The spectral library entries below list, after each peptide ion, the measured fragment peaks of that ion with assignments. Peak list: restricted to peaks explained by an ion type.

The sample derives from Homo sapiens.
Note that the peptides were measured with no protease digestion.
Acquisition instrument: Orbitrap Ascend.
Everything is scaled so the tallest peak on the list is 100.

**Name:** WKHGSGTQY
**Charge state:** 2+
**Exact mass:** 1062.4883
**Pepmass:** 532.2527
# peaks
110.071 : 3 H immonium
136.076 : 18 Y immonium
159.092 : 13 W immonium
182.081 : 16 y1
195.088 : 3 int. HG
292.130 : 5 y2-18
293.113 : 13 y2-17
298.155 : 11 b2-17
310.141 : 2 y2
315.181 : 9 b2
432.711 : 13 b8-18^2
596.286 : 3 b5
732.306 : 3 y7-17
736.360 : 30 b7-18
737.345 : 3 b7-17
749.320 : 18 y7
754.365 : 10 b7
865.403 : 25 b8-17
877.418 : 4 y8
882.421 : 61 b8
1063.498 : 100 precursor
END
Certainty: near certain, 99%

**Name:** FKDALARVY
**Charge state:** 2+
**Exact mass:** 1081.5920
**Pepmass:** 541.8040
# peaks
120.081 : 12 F immonium
136.076 : 26 Y immonium
182.081 : 33 y1
276.171 : 6 b2
391.198 : 6 b3
451.266 : 4 b8^2
508.286 : 9 y4
621.375 : 8 y5
692.411 : 26 y6
807.437 : 100 y7
935.535 : 28 y8
END
Certainty: near certain, 99%

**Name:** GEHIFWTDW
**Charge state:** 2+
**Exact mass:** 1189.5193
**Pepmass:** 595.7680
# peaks
110.071 : 12 H immonium
120.081 : 54 F immonium
159.092 : 54 W immonium
205.097 : 75 y1
217.082 : 11 int. TD
302.114 : 21 y2-18
306.120 : 14 b3-18
320.124 : 77 y2
324.130 : 78 b3
334.155 : 7 int. FW
409.219 : 14 a4
421.174 : 9 y3
437.214 : 75 b4
556.290 : 11 a5
584.283 : 72 b5
742.366 : 28 a6
770.363 : 52 b6
843.416 : 18 a7
853.396 : 12 b7-18
871.410 : 42 b7
968.424 : 17 b8-18
986.436 : 100 b8
END
Certainty: near certain, 99%

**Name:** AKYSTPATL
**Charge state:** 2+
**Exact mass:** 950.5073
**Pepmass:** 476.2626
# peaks
132.102 : 53 y1
136.076 : 73 Y immonium
200.139 : 93 b2
215.139 : 28 y2-18
233.150 : 100 y2
286.176 : 31 y3-18
383.230 : 74 y4-18
401.240 : 40 y4
433.210 : 89 b4-17
551.283 : 38 b5
701.364 : 31 b7-18
719.375 : 55 b7
734.375 : 22 y7-18
802.411 : 25 b8-18
820.424 : 21 b8
END
Certainty: near certain, 98%

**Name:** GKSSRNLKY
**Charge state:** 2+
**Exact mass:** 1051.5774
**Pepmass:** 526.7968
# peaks
136.076 : 2 Y immonium
169.098 : 1 b2-17
182.081 : 1 y1
186.124 : 7 b2
310.177 : 3 y2
518.289 : 2 precursor-17^2
630.333 : 2 b6
715.421 : 5 a7
726.393 : 1 b7-17
743.417 : 11 b7
780.436 : 3 y6
871.514 : 33 b8
1052.591 : 100 precursor
END
Certainty: near certain, 99%